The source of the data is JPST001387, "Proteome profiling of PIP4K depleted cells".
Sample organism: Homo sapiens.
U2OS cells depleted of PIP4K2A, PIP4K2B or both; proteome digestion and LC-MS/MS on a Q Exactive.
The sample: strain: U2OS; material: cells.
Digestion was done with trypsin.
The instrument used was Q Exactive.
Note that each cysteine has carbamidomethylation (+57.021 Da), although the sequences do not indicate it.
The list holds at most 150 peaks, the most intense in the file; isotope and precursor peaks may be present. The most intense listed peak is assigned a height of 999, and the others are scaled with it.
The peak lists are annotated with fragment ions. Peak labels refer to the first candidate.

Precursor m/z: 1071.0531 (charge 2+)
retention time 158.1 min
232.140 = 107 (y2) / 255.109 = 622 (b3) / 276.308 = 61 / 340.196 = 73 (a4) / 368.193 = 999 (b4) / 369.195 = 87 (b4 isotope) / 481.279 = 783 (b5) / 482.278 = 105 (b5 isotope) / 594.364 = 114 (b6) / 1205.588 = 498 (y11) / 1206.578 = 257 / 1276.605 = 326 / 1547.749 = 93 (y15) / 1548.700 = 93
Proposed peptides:
1. [Carbamyl]-PGGLLLGDVAPNFEANTTVGR: low
Neutral mass: 2140.092 Da